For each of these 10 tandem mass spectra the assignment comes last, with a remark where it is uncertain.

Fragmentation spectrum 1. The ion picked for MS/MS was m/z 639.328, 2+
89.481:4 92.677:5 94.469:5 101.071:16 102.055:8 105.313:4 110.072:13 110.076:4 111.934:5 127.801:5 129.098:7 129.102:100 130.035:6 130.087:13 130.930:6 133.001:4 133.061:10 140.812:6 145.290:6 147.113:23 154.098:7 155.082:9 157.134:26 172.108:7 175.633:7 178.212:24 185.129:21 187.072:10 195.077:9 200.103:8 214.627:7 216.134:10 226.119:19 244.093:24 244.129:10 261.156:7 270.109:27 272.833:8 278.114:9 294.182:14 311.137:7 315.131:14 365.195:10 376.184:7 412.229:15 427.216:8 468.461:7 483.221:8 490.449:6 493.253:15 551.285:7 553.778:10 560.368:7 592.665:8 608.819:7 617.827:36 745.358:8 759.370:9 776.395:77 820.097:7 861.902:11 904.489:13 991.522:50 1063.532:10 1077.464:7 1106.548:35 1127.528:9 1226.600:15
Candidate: no reliable match

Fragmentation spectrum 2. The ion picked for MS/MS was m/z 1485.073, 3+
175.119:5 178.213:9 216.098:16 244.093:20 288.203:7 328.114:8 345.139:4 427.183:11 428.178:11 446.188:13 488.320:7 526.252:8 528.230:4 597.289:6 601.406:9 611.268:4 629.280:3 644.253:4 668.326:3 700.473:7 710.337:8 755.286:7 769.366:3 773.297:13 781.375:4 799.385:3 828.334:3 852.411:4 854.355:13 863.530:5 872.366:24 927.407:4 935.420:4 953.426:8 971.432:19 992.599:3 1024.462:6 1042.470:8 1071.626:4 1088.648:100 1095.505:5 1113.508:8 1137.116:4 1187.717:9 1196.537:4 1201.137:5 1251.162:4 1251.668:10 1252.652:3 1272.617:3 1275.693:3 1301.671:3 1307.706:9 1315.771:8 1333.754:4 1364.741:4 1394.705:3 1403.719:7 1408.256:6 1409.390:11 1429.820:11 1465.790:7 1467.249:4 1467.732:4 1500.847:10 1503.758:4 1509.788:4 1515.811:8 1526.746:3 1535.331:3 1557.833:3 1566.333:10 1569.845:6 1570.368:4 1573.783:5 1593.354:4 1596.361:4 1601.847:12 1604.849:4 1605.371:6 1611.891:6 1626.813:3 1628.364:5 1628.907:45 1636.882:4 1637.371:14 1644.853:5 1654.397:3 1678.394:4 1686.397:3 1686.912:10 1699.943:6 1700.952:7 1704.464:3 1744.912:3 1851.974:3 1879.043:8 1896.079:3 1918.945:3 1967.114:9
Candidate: none found

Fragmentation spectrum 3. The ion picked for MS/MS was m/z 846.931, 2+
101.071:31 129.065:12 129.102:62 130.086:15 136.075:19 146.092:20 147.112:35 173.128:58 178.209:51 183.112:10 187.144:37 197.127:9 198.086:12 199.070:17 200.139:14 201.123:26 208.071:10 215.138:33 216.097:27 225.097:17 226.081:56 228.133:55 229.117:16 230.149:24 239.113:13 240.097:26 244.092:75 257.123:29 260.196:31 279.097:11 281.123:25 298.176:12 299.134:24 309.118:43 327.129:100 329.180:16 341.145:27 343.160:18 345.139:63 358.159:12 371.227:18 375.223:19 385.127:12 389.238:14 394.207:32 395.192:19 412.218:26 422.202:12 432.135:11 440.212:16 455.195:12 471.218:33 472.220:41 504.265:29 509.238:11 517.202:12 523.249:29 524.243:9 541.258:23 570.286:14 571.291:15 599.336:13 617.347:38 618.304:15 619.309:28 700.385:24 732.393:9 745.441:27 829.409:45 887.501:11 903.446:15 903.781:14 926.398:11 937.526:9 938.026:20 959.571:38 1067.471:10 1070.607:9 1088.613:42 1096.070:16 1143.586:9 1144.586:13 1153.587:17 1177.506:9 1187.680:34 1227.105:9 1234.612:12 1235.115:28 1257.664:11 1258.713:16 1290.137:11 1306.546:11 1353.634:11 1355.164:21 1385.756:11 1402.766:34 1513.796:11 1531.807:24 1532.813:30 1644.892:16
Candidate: unknown

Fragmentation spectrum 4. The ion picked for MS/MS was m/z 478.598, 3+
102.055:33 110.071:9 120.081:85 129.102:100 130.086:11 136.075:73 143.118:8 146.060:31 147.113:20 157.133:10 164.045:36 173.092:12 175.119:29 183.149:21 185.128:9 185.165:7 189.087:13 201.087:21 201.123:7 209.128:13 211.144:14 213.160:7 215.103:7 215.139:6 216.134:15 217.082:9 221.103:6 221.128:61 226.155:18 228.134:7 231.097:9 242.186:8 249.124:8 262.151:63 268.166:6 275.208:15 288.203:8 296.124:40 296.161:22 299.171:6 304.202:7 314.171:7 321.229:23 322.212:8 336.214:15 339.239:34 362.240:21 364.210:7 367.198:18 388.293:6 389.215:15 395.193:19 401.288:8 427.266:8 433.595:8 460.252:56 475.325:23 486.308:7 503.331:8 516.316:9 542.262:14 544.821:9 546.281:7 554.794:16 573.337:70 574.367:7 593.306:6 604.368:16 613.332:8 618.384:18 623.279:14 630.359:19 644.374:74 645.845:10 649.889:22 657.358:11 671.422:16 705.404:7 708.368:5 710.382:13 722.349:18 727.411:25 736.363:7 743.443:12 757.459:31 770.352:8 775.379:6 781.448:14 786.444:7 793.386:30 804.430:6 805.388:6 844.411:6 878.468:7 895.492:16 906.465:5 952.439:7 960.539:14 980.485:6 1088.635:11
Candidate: none found

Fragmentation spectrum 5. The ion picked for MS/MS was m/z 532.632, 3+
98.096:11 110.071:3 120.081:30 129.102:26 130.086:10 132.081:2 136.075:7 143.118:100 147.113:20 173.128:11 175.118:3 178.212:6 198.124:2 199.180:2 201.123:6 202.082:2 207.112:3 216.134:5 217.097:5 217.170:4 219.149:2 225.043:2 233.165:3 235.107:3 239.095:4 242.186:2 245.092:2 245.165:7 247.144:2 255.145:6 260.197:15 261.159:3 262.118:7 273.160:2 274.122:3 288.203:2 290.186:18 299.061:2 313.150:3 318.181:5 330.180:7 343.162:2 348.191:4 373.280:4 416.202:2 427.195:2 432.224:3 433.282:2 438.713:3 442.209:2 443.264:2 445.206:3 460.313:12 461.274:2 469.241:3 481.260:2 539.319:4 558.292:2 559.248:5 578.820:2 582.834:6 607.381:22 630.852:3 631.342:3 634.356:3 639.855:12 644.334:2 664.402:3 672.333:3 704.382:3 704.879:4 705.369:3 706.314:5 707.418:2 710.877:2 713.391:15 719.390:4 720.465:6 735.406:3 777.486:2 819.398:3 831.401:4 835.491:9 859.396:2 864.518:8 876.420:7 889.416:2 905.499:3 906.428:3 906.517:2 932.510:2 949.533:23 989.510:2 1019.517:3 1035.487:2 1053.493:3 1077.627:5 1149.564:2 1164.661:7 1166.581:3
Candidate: [Acetyl]-KYQN[Deamidated]IEGFLSIIK
Est. probability: 70%
Next best: [Acetyl]-KYQNIEGFLSIIK at M+1, probability 15%; other, probability 15%
The extra dalton could be deamidation or an isotope peak.
Labelled peaks for the leading candidate:
120.081 F immonium
129.102 y1-H2O
130.086 y1-NH3
136.075 Y immonium
143.118 a1
147.113 y1
173.128 int LS-CO
201.123 int LS
233.165 int FL-CO
242.186 y2-H2O
260.197 y2
261.159 int FL
318.181 int GFL
330.180 int FLS-H2O
348.191 int FLS
373.280 y3
438.713 b7²⁺
445.206 b3-NH3
460.313 y4
461.274 int FLSI
559.248 b4-H2O
672.333 b5-H2O
704.382 y12-H2O²⁺
704.879 y12-H2O²⁺ M+1
705.369 y12-H2O²⁺ M+2
713.391 y12²⁺
720.465 y6
777.486 y7

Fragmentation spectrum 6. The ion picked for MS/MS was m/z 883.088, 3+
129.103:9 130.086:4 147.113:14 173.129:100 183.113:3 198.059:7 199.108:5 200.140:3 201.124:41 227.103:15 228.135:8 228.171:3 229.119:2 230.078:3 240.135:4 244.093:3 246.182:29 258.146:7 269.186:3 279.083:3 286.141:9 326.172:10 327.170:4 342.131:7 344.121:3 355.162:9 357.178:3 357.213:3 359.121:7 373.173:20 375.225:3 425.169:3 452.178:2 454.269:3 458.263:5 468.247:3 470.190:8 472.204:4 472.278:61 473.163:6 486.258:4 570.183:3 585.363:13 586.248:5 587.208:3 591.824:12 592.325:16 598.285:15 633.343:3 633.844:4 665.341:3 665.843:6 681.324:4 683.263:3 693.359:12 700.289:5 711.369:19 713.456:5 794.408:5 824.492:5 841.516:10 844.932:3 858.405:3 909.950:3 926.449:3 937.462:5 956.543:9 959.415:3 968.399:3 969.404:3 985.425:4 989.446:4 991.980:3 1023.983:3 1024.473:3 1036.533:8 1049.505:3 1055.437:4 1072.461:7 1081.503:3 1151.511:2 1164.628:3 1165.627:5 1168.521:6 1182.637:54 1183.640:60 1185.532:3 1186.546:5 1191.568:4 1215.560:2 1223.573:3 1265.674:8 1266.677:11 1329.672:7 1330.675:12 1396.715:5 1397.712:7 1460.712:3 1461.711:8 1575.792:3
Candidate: no reliable match

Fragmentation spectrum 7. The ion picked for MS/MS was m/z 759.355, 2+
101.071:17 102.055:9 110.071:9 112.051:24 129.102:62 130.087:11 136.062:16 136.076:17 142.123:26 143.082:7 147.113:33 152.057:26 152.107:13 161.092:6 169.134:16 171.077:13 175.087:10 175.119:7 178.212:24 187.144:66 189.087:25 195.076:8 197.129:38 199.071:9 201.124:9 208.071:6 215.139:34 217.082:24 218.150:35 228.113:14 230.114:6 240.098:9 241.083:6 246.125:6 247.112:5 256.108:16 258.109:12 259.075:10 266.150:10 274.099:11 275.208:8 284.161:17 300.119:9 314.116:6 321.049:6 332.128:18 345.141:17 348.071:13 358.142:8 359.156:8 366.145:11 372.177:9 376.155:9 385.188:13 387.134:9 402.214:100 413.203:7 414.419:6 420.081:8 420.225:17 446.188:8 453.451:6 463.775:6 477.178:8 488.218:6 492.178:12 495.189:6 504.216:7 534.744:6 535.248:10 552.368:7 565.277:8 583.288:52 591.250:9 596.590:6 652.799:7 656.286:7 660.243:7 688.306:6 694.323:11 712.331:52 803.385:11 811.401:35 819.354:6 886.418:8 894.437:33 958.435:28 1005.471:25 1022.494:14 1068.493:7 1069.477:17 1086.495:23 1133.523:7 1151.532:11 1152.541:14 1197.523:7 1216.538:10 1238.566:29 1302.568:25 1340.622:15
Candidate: LTSEQM[Oxidation]VEYW[Oxidation]AK at M+1
Est. probability: 99%
Next best: n/a
Mods: oxidation on M6 and oxidation on W10
Labelled peaks:
101.071 Q immonium
102.055 E immonium
129.102 y1-H2O
130.087 y1-NH3
136.076 Y immonium
147.113 y1
187.144 a2
197.129 b2-H2O
201.124 y2-NH3
215.139 b2
218.150 y2
284.161 b3-H2O
345.141 int SEQ
358.142 int M[Oxidation]VE-H2O
376.155 int M[Oxidation]VE
402.214 y3-H2O
413.203 b4-H2O
420.225 y3
446.188 int TSEQ
477.178 int EYW[Oxidation]-H2O
492.178 int SEQM[Oxidation]
495.189 int EYW[Oxidation]
504.216 int EQM[Oxidation]V
534.744 y8-H2O²⁺
535.248 y8-H2O²⁺ M+1
565.277 y4-H2O
583.288 y4
694.323 y5-H2O
712.331 y5
811.401 y6
894.437 y7-CH4SO
958.435 y7
1022.494 y8-CH4SO
1068.493 y8-H2O
1069.477 y8-NH3
1086.495 y8
1151.532 y9-CH4SO
1152.541 y9-CH4SO M+1
1197.523 y9-H2O
1238.566 y10-CH4SO
1302.568 y10

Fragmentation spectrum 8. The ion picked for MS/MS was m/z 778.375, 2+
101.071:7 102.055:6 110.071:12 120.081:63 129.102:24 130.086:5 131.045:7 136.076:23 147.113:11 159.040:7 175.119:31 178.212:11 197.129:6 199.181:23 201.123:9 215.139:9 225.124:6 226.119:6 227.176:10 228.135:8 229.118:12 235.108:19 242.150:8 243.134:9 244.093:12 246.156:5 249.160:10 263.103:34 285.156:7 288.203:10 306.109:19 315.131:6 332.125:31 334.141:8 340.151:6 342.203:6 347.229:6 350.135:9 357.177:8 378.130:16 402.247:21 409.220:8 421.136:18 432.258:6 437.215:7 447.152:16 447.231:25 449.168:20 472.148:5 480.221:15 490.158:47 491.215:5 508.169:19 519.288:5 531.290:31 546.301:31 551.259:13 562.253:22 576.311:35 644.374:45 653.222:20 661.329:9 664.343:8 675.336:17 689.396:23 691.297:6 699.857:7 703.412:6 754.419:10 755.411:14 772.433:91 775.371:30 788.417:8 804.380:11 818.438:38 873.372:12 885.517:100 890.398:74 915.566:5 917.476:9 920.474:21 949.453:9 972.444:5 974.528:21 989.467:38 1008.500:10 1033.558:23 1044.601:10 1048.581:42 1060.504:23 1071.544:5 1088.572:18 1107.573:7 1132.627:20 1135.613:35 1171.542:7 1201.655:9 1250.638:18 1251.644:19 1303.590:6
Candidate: [Acetyl]-DFDSYIQLENLR at M+1
Est. probability: 99%
Next best: n/a
Mods: acetylation on the N-terminus
Labelled peaks:
101.071 Q immonium
102.055 E immonium
120.081 F immonium
136.076 Y immonium
175.119 y1
288.203 y2
332.125 int FDS-H2O
350.135 int FDS
357.177 int LEN
402.247 y3
531.290 y4
644.374 y5
754.419 y6-H2O
755.411 y6-NH3
772.433 y6
885.517 y7
1048.581 y8
1135.613 y9
1250.638 y10
1251.644 y10 M+1

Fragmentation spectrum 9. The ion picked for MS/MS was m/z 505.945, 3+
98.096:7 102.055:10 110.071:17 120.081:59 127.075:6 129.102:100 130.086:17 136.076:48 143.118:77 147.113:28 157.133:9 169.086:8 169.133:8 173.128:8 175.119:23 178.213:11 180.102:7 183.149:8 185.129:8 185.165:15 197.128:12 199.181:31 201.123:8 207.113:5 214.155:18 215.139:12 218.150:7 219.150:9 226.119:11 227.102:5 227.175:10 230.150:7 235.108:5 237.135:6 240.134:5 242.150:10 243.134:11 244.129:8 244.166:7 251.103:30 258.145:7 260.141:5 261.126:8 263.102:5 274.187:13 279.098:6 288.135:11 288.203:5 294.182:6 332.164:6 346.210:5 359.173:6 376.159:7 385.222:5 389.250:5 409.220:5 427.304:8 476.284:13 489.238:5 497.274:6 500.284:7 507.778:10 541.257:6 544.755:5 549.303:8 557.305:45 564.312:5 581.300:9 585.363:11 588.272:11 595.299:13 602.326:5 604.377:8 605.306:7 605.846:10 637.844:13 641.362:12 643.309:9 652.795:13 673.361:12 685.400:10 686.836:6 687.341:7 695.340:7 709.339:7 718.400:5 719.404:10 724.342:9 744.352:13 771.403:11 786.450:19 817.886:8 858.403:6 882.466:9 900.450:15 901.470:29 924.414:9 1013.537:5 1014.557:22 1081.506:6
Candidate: no confident match

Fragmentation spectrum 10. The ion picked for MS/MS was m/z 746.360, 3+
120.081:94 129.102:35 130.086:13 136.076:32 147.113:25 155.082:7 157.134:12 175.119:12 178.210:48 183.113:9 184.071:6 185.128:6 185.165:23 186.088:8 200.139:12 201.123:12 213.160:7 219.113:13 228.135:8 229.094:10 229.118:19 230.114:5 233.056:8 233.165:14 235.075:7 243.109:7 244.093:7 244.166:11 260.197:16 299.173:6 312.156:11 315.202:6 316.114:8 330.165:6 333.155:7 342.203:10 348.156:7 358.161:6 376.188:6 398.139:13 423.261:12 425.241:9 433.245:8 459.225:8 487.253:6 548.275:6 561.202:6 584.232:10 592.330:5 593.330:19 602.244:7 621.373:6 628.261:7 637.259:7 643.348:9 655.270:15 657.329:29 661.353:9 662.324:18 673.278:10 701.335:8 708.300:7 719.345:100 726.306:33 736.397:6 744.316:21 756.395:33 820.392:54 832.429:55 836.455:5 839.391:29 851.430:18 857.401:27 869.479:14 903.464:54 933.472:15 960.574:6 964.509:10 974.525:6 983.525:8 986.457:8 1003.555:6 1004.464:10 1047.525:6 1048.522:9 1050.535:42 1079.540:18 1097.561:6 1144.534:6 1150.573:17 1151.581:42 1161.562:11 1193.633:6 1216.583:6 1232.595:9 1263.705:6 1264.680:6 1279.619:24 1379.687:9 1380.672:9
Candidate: AGTGGEEAALFANNLYSM[Oxidation]YIK at M+1
Est. probability: 99%
Next best: n/a
Mods: oxidation on M18
Labelled peaks:
120.081 F immonium
129.102 y1-H2O
130.086 y1-NH3
136.076 Y immonium
147.113 y1
230.114 b3
244.093 int GGE
260.197 y2
316.114 int GEE
333.155 int FAN
398.139 int YSM[Oxidation]
423.261 y3
561.202 int YSM[Oxidation]Y
584.232 b7-H2O
593.330 y5-CH4SO
602.244 b7
655.270 b8-H2O
657.329 y5
673.278 b8
726.306 b9-H2O
744.316 b9
756.395 y6-CH4SO
820.392 y6
839.391 b10-H2O
857.401 b10
869.479 y7-CH4SO
933.472 y7
983.525 y8-CH4SO
986.457 b11-H2O
1004.464 b11
1047.525 y8
1048.522 y8 M+1
1097.561 y9-CH4SO
1144.534 y9-NH3
1161.562 y9
1232.595 y10

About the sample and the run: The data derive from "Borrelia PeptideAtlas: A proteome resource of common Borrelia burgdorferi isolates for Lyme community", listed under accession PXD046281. Organism: Borreliella burgdorferi. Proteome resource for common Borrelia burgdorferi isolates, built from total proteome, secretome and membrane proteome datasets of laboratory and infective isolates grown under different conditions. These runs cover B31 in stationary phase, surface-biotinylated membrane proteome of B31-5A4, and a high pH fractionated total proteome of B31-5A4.